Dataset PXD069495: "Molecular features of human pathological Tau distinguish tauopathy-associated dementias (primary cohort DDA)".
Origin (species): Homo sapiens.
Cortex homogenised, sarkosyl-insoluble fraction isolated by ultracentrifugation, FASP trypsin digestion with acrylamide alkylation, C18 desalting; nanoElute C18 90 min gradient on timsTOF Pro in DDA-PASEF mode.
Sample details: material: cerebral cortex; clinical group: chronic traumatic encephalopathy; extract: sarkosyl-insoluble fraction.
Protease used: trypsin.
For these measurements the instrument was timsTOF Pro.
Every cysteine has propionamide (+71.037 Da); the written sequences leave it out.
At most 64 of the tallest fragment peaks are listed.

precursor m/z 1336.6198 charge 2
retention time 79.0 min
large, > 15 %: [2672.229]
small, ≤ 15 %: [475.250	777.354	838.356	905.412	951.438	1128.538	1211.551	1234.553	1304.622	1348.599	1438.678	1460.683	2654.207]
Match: CELSSSVQTDINLPYLTM[+15.9949]DSSGPK
Confidence: 90%
Modified residues: oxidation on M18; Calculated mass: 2671.2357 Da; Explained intensity: 94%; Cleavages seen: 9 of 23; Neutral mass: 2671.225 Da
Explained peaks:
475.250 → y5
777.354 → b7
838.356 → y8
905.412 → b8
951.438 → y9
1128.538 → y21++
1211.551 → y11
1234.553 → b11
1304.622 → precursor-CH4SO++
1348.599 → b12
1438.678 → y13
2672.229 → precursor